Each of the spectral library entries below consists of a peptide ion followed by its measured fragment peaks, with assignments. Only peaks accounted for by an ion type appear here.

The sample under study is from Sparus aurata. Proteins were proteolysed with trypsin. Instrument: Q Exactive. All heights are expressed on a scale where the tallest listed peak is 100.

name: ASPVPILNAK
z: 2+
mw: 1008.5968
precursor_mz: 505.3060
data:
- [70.065, 92, "immonium P"]
- [72.081, 60, "immonium V"]
- [84.081, 16, "immonium K-NH3"]
- [86.097, 91, "immonium L/I"]
- [129.102, 19, "y1-H2O"]
- [130.086, 8, "y1-NH3"]
- [131.081, 16, "a2"]
- [141.065, 4, "b2-H2O"]
- [147.112, 14, "y1"]
- [159.076, 16, "b2"]
- [169.133, 100, "int PV-CO"]
- [183.148, 14, "int PI-CO"]
- [185.091, 4, "int SP"]
- [197.127, 42, "int PV"]
- [201.122, 31, "y2-NH3"]
- [211.143, 8, "int PI"]
- [228.133, 3, "a3"]
- [238.117, 18, "b3-H2O"]
- [256.128, 9, "b3"]
- [324.227, 4, "int PIL"]
- [328.209, 35, "y6++"]
- [332.191, 11, "y3"]
- [426.268, 3, "y8++"]
- [438.269, 6, "int PILN"]
- [445.275, 15, "y4"]
- [509.306, 6, "int PILNA"]
- [558.357, 3, "y5"]
- [655.410, 97, "y6"]
- [754.475, 5, "y7"]
- [851.530, 6, "y8"]
Confidence in the match: very strong

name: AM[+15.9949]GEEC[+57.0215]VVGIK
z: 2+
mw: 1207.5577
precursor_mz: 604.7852
data:
- [84.044, 28, "immonium E-H2O"]
- [84.081, 33, "immonium K-NH3"]
- [86.096, 100, "immonium L/I"]
- [102.055, 12, "immonium E"]
- [104.053, 7, "immonium M"]
- [129.102, 40, "y1-H2O"]
- [130.085, 22, "y1-NH3"]
- [147.112, 44, "y1"]
- [155.080, 27, "b2-CH4SO"]
- [219.078, 32, "b2"]
- [260.195, 7, "y2"]
- [276.099, 6, "b3"]
- [317.216, 36, "y3"]
- [416.284, 22, "y4"]
- [572.783, 19, "precursor-CH4SO++"]
- [675.380, 14, "y6"]
- [804.422, 20, "y7"]
- [933.467, 6, "y8"]
- [990.485, 57, "y9"]
Confidence in the match: very strong

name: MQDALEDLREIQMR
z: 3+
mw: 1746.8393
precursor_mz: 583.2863
data:
- [175.118, 19, "y1"]
- [201.122, 14, "int DL-CO"]
- [215.138, 5, "int LE-CO"]
- [229.117, 14, "int DL"]
- [243.079, 10, "b2-NH3"]
- [243.133, 5, "int LE"]
- [244.092, 7, "int QD"]
- [260.105, 13, "b2"]
- [375.131, 6, "b3"]
- [473.266, 71, "y7++"]
- [530.779, 9, "y8++"]
- [547.301, 5, "y4"]
- [595.300, 12, "y9++"]
- [651.842, 15, "y10++"]
- [676.336, 5, "y5"]
- [687.360, 39, "y11++"]
- [736.362, 5, "y12-NH3++"]
- [744.873, 100, "y12++"]
- [799.897, 6, "y13-H2O++"]
- [800.391, 37, "y13-NH3++"]
- [808.903, 30, "y13++"]
- [1043.528, 5, "y8-NH3"]
Confidence in the match: very strong

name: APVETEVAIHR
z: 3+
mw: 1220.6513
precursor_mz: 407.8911
data:
- [86.096, 78, "immonium L/I"]
- [102.055, 30, "immonium E"]
- [110.071, 26, "immonium H"]
- [112.087, 6, "immonium R-NH3"]
- [141.101, 45, "a2"]
- [156.592, 10, "y2++"]
- [158.091, 7, "y1-NH3"]
- [169.096, 30, "b2"]
- [169.132, 51, "int PV-CO"]
- [175.118, 60, "y1"]
- [197.127, 27, "int PV"]
- [201.122, 27, "int VE-CO"]
- [203.101, 11, "int ET-CO"]
- [213.085, 12, "int ET-H2O"]
- [213.133, 12, "y3++"]
- [229.117, 22, "int VE"]
- [231.096, 16, "int ET"]
- [248.651, 16, "y4++"]
- [295.149, 10, "y2-NH3"]
- [298.187, 6, "y5++"]
- [312.176, 62, "y2"]
- [326.169, 22, "int PVE"]
- [330.164, 6, "int VET"]
- [342.127, 9, "int ETE-H2O"]
- [360.138, 5, "int ETE"]
- [384.209, 16, "y10+++"]
- [397.205, 6, "b4"]
- [413.230, 7, "y7++"]
- [425.259, 59, "y3"]
- [427.215, 11, "int PVET"]
- [468.745, 9, "y8-H2O++"]
- [477.750, 6, "y8++"]
- [496.296, 100, "y4"]
- [527.285, 5, "y9++"]
- [556.257, 23, "int PVETE"]
- [595.363, 34, "y5"]
- [609.283, 5, "b6-H2O"]
- [627.292, 10, "b6"]
- [655.325, 9, "int PVETEV"]
- [724.405, 16, "y6"]
- [726.360, 5, "b7"]
- [825.452, 27, "y7"]
- [954.493, 15, "y8"]
Confidence in the match: very strong

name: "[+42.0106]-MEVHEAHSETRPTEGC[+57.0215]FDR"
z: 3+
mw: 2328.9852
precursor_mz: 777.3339
data:
- [174.057, 27, "b1"]
- [175.118, 94, "y1"]
- [303.099, 74, "b2"]
- [539.225, 36, "b4"]
- [619.781, 30, "y10++"]
- [643.614, 47, "y16+++"]
- [643.946, 67, "y16+++ iso1"]
- [668.268, 36, "b5"]
- [727.819, 26, "y12++"]
- [739.304, 22, "b6"]
- [796.348, 44, "y13++"]
- [831.864, 82, "y14++"]
- [896.383, 60, "y15++"]
- [896.883, 88, "y15++ iso1"]
- [964.910, 100, "y16++"]
Confidence in the match: very strong